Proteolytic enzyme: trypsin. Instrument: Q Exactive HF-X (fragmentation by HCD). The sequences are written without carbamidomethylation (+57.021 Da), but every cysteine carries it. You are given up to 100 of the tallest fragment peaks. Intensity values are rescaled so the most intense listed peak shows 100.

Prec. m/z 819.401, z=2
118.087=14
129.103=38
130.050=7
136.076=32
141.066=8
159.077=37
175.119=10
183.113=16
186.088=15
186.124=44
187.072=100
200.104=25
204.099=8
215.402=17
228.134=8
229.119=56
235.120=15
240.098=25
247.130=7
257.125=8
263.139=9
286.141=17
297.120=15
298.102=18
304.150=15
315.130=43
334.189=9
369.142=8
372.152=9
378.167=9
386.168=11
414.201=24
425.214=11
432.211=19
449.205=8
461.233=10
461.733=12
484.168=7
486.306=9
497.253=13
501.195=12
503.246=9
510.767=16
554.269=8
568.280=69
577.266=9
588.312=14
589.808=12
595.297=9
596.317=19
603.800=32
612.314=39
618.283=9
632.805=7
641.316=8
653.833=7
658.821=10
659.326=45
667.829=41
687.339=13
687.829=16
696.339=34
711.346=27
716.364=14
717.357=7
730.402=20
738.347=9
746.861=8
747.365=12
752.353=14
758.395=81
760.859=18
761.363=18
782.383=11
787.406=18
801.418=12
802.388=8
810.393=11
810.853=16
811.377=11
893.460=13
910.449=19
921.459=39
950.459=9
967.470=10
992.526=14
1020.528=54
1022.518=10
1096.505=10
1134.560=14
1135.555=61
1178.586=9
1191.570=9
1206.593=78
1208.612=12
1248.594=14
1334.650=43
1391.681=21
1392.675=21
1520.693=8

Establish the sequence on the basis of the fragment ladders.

For precursor m/z 819.401 and charge 2+: neutral mass 1636.787 Da.

y series, read from the C-terminus, beginning at water plus a proton (19.018):
y1 118.087: +99.069 = V
y2 247.130: +129.043 = E
y3 304.150: +57.020 = G
y4 432.211: +128.061 = Q
y5 503.246: +71.035 = A
What is left from the last y ion to MH+: 1134.55 = a gap, left open

b ladder (N-terminus first), start = proton (1.007):
b(n) 240.098: +239.091 = a gap, left open
b(n) 297.120: +57.022 = G
b(n) 425.214: +128.094 = K
b(n) 659.326: +234.112 = a mass that would fit A + Y, or F + S, or H + P
b(n) 758.395: +99.069 = V
b(n) 921.459: +163.064 = Y
b(n) 1020.528: +99.069 = V
b(n) 1135.555: +115.027 = D
b(n) 1206.593: +71.038 = A
b(n) 1334.650: +128.057 = Q
b(n) 1391.681: +57.031 = G
Last b -> MH+ - H2O (whole peptide): 228.10 = a mass that would fit D + L/I, or E + V, or M + P, or N + N

What the steps support is [239.091]GK[234.112]VYVDAQGEV; they leave the rest open.

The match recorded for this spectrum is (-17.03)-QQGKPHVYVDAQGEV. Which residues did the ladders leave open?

Gap 239.091 -> (-17.03)-QQ (239.091)
Gap 234.112 -> PH (234.112)
Its calculated mass is 1636.785 Da, and the precursor gives 1636.787.

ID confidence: 99%
Fragment matches: {"118.087": "y1", "136.076": "Y immonium", "159.077": "internal DA-CO", "186.088": "internal QG", "186.124": "internal GK", "187.072": "internal DA", "200.104": "internal AQ", "229.119": "y2-H2O", "235.120": "internal PH", "240.098": "b2", "247.130": "y2", "257.125": "internal AQG", "263.139": "internal VY", "286.141": "y3-H2O", "297.120": "b3", "304.150": "y3", "315.130": "internal DAQ", "334.189": "internal PHV", "372.152": "internal DAQG", "378.167": "internal YVD", "386.168": "internal AQGE", "414.201": "y4-H2O", "425.214": "b4", "432.211": "y4", "449.205": "internal YVDA", "461.233": "b8++", "497.253": "internal PHVY", "503.246": "y5", "510.767": "b9++", "568.280": "b10++", "596.317": "internal PHVYV", "603.800": "b11++", "641.316": "b6-H2O", "658.821": "b12-H2O++", "659.326": "b6", "667.829": "b12++", "687.339": "b13-H2O++", "687.829": "b13-NH3++", "696.339": "b13++", "711.346": "internal PHVYVD", "730.402": "a7", "752.353": "b14-NH3++", "758.395": "b7", "760.859": "b14++", "761.363": "b14++ isotope", "810.393": "parent-H2O++", "893.460": "a8", "921.459": "b8", "992.526": "a9", "1020.528": "b9", "1135.555": "b10", "1206.593": "b11", "1334.650": "b12", "1391.681": "b13", "1392.675": "b13 isotope"}